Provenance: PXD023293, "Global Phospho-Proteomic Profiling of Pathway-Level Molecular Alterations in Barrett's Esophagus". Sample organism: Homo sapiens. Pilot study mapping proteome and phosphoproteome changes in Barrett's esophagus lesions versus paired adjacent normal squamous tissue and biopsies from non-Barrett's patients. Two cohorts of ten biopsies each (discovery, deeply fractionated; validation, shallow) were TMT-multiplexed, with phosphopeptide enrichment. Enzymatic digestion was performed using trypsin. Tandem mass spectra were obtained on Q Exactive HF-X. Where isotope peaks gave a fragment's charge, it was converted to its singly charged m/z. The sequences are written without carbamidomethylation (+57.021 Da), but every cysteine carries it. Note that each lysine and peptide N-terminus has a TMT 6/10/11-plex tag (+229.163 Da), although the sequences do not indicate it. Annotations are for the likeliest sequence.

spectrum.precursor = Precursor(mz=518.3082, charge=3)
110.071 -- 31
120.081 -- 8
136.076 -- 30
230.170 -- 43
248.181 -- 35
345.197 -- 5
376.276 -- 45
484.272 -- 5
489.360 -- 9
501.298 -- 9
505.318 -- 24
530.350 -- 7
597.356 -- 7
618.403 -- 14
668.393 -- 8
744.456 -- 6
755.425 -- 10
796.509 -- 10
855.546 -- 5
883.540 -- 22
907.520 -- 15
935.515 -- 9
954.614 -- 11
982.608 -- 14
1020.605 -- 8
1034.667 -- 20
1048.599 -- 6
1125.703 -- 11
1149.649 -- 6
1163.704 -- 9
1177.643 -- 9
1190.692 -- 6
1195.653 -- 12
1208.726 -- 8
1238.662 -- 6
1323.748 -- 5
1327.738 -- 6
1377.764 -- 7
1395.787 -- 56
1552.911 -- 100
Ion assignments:
m/z 1552.911: parent
m/z 376.276: y1
m/z 230.170: cleaved tag
m/z 136.076: imm. Y
m/z 505.318: y2
m/z 907.520: a6
m/z 618.403: y3
m/z 755.425: b5-NH3
m/z 935.515: b6
m/z 1177.643: b8
m/z 501.298: b2
m/z 1208.726: y8
m/z 1020.605: a7
m/z 668.393: b4-NH3
m/z 597.356: b3-NH3
m/z 1048.599: b7
m/z 1149.649: a8
m/z 345.197: b1
m/z 484.272: b2-NH3
Peptide call: DRLASYLEK
Probability: 0.99
Mods: only the fixed ones
Monoisotopic mass: 1551.9026 Da
Share of listed intensity explained: 55%
Backbone bonds with an ion: 5 of 8
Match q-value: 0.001
Cleavage: one end was not made by the enzyme